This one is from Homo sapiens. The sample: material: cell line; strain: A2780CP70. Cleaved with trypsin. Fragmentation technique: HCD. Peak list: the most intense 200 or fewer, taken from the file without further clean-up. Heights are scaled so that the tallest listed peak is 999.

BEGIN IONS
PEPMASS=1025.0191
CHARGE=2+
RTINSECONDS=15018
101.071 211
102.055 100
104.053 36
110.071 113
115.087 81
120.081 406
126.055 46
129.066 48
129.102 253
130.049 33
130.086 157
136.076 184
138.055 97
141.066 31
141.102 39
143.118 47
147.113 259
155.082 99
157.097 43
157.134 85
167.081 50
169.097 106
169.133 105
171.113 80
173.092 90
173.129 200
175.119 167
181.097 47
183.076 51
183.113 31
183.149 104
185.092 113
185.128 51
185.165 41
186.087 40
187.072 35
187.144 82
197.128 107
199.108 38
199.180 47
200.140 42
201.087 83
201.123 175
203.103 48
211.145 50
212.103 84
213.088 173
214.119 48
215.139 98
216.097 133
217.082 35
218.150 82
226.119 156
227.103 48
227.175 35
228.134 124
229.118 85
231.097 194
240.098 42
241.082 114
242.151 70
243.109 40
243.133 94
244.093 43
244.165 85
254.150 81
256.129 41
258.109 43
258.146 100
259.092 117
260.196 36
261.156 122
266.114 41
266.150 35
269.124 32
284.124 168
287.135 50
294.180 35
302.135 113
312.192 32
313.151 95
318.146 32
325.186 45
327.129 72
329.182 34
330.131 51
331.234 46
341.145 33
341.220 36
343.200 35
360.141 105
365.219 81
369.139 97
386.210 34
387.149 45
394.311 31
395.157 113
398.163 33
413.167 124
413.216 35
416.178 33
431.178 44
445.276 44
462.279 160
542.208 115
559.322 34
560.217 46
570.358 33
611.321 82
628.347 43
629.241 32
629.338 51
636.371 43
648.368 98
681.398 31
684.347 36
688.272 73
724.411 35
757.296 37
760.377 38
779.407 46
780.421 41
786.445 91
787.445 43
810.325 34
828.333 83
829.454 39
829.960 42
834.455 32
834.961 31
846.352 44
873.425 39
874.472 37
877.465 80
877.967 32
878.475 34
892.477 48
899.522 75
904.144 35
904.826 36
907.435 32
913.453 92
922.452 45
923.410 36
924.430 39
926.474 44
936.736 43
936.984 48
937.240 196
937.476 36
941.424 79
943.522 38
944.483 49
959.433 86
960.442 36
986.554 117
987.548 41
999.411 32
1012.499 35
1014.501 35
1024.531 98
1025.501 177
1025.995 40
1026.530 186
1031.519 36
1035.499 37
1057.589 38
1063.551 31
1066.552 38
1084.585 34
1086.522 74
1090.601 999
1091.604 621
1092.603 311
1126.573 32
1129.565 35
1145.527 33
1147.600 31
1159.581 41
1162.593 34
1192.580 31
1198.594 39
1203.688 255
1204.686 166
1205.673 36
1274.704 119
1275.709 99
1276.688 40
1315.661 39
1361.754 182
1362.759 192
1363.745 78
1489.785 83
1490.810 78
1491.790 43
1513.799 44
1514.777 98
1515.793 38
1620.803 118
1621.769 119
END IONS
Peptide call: EATEEQSALPTLMSVMLAK (confident, 99%)
Molecular formula: C87H149N21O31S2
Calculated monoisotopic mass: 2048.0170 Da
Mass error: +3.3 ppm
Protein match: Serine/threonine-protein kinase tousled-like 2 (TLK2, Q86UE8)
Location: 138-156
Species: Homo sapiens
Peak identities: 101.071 [imm. Q]; 102.055 [a_1]; 104.053 [imm. M]; 129.102 [y_1-H2O]; 130.086 [y_1-NH3]; 147.113 [y_1]; 173.092 [a_2]; 183.076 [b_2-H2O]; 200.140 [y_2-H2O]; 201.087 [b_2]; 201.123 [y_2-NH3]; 218.150 [y_2]; 269.124 [internal QSA-H2O]; 284.124 [b_3-H2O]; 287.135 [internal QSA]; 294.180 [internal LPT-H2O]; 302.135 [b_3]; 312.192 [internal LPT]; 318.146 [internal MSV]; 331.234 [y_3]; 360.141 [internal TEE]; 369.139 [internal EEQ-H2O]; 387.149 [internal EEQ]; 413.167 [b_4-H2O]; 416.178 [internal EQSA]; 431.178 [b_4]; 462.279 [y_4]; 542.208 [b_5-H2O]; 560.217 [b_5]; 648.368 [y_6]; 688.272 [b_6]; 757.296 [b_7-H2O]; 779.407 [y_7]; 828.333 [b_8-H2O]; 846.352 [b_8]; 941.424 [b_9-H2O]; 959.433 [b_9]; 960.442 [b_9 M+1]; 1090.601 [y_10]; 1091.604 [y_10 M+1]; 1092.603 [y_10 M+2]; 1203.688 [y_11]; 1204.686 [y_11 M+1]; 1274.704 [y_12]; 1275.709 [y_12 M+1]; 1361.754 [y_13]; 1362.759 [y_13 M+1]